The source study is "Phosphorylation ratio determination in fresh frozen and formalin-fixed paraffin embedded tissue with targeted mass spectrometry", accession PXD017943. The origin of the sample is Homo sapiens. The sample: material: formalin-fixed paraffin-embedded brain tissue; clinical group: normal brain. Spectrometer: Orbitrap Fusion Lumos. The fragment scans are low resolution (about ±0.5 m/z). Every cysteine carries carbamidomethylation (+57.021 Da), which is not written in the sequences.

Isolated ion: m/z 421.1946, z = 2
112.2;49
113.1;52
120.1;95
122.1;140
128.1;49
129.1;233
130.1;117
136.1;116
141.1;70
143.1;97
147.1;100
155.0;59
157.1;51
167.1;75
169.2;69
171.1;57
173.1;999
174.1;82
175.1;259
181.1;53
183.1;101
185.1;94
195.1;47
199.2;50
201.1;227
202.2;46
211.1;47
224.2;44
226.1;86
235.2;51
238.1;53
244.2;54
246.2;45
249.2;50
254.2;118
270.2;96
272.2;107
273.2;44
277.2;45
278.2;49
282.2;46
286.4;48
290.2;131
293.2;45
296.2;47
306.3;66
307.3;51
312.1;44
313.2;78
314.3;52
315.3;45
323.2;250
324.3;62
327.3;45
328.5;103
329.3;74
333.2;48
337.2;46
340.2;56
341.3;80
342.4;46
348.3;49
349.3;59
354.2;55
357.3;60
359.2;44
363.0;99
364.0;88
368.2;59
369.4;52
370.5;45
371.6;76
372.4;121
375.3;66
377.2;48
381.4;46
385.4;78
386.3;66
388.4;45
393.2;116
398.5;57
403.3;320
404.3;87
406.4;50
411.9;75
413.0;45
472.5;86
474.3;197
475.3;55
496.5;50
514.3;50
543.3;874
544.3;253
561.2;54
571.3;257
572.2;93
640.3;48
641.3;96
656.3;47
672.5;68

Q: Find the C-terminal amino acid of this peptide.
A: Arginine (R).

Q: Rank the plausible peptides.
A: SLS(+79.97)AIDR
Match probability: 95%

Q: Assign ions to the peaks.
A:
157.1  y1-H2O
173.1  a2
175.1  y1
183.1  b2-H2O
201.1  b2
270.2  b3-H3PO4
272.2  y5-H3PO4²⁺ or y2-H2O
290.2  y2
340.2  a3
341.3  b4-H3PO4
368.2  b3
372.4  parent-H3PO4²⁺
403.3  y3
404.3  y3 M+1
474.3  y4
475.3  y4 M+1
543.3  y5-H3PO4
544.3  y5-H3PO4 M+1
641.3  y5
656.3  y6-H3PO4

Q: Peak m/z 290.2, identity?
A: The ion observed at m/z 290.2 is y2. It represents the last 2 residues (DR), charge 1+.

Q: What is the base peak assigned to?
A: The m/z 173.1 peak is a2, meaning the first 2 residues (SL), charge 1+, minus CO.